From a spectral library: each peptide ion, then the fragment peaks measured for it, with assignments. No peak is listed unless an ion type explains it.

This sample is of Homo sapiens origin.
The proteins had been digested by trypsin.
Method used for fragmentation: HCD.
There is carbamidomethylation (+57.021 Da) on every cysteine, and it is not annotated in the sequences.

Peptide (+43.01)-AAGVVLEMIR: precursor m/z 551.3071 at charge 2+
102.056 [4] <E immonium>
115.051 [25] <b1>
175.120 [16] <y1>
186.088 [36] <b2>
215.140 [3] <int LE-CO>
228.135 [5] <int AGV>
243.110 [97] <b3>
243.134 [3] <int LE>
256.166 [4] <int GVV>
271.177 [11] <y2-NH3>
288.204 [6] <y2>
314.183 [9] <a4>
342.179 [30] <b4>
342.203 [5] <int VLE>
419.245 [12] <y3>
441.247 [8] <b5>
548.287 [24] <y4>
661.372 [52] <y5>
760.440 [100] <y6>
859.510 [11] <y7>
916.531 [26] <y8>
987.567 [15] <y9>
P(correct): 0.99